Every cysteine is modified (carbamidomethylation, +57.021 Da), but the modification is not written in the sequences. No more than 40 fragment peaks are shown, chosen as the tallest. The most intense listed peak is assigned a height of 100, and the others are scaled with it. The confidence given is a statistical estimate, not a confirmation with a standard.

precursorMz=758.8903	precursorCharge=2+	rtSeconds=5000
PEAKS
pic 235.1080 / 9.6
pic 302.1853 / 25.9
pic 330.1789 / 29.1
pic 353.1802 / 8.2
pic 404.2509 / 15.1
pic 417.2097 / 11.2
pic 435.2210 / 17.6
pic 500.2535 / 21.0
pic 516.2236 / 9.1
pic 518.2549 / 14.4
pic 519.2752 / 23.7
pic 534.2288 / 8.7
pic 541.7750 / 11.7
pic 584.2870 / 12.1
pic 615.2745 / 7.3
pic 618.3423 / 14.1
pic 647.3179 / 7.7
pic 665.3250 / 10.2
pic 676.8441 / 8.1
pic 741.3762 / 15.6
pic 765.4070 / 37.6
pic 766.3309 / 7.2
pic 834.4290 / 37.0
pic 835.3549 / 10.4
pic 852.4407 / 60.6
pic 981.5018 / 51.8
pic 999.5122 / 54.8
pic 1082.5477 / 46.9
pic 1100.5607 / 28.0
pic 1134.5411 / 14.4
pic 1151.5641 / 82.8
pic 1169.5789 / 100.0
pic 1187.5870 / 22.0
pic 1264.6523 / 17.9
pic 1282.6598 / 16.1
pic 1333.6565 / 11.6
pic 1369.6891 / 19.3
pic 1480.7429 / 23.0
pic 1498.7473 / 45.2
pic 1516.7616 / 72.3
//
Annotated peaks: 417.2097 b4-H2O; 435.2210 b4; 541.7750 y9^2; 647.3179 b6-H2O; 665.3250 b6; 676.8441 y12-NH3^2; 765.4070 y6; 834.4290 y7-H2O; 852.4407 y7; 1082.5477 y9; 1369.6891 y12; 1516.7616 prec
ID: FVSTVMSQFQKSK
Confidence in the match: 80%
Other contenders: FVTSVMSQFQKSK 5%
The peaks leave doubt about the order of one residue pair.
Precursor neutral mass: 1515.766 Da

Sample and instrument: This sample is of Bos taurus origin. The study follows proteome changes across preimplantation development of bovine embryos produced in vivo in superovulated, inseminated donor cows. Pools of embryos at successive stages (8-12 cell, morula, compact morula, blastocyst in these runs) were compared by label-free spectral counting, with pairwise comparisons between consecutive stages. Conditions of this sample: strain: Holstein (donor dams); material: pooled embryos; setting: developed in vivo; time: 8-12 cell stage. For digestion, trypsin was used. The instrument was timsTOF Pro.